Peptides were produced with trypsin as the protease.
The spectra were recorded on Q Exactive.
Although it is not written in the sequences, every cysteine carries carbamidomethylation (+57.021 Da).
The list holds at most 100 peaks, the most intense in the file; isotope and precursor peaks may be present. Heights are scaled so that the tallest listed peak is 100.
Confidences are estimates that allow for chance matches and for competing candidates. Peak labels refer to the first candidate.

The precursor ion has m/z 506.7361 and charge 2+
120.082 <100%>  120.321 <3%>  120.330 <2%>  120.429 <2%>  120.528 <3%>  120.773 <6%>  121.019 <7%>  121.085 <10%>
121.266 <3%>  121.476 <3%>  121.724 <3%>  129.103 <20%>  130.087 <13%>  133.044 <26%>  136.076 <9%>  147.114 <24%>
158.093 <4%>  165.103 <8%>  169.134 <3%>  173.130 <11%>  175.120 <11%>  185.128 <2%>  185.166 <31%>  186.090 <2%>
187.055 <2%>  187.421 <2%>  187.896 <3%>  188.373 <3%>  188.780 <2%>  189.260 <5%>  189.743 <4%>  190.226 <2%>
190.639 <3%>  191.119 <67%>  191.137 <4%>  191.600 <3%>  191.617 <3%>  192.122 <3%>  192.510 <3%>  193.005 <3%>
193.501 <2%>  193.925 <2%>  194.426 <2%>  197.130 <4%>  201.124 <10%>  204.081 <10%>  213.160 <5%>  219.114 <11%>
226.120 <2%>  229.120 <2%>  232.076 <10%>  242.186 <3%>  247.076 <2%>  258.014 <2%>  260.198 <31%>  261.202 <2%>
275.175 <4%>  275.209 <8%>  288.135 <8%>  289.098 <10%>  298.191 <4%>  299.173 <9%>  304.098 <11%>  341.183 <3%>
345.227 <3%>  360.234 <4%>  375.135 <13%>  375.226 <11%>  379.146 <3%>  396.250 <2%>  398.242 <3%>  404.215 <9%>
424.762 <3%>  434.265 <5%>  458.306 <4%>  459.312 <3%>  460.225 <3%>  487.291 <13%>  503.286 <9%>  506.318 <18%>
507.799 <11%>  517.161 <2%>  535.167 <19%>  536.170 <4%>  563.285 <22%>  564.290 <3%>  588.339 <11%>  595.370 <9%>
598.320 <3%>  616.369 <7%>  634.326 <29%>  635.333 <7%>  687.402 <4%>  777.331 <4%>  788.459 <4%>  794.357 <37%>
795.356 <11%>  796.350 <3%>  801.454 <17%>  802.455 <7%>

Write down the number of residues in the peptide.
Its length is 9 residues.

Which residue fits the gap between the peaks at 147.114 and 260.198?
The gap comes to 113.084. The residue that fits is leucine or isoleucine (L/I), residue mass 113.084.

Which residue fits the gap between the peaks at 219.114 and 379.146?
It works out to 160.032, which fits cysteine (C) with carbamidomethylation (residue mass 160.031).

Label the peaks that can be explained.
immonium F: 120.082
y1-18: 129.103
y1-17: 130.087
immonium C(cam): 133.044
y1: 147.114
a2: 191.119
int DI-28: 201.124
int CA-28: 204.081
b2: 219.114
int DI: 229.120
int CA: 232.076
y2-18: 242.186
int MD: 247.076
y2: 260.198
y2 iso1: 261.202
int CAG: 289.098
int GMD: 304.098
int AGMD: 375.135
y3: 375.226
b3: 379.146
y5: 563.285
y5 iso1: 564.290
y6: 634.326
y6 iso1: 635.333
y7-17: 777.331
y7: 794.357
y7 iso1: 795.356

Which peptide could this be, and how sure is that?
AFCAGMDIK
Est. probability: 0.99

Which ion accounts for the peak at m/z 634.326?
The ion y6 gives the peak at m/z 634.326; it corresponds to the last 6 residues (AGMDIK), charge 1+.

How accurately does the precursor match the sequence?
That is an error of +5.8 ppm, since the calculated m/z is 506.7332.

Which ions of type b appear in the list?
b2 and b3.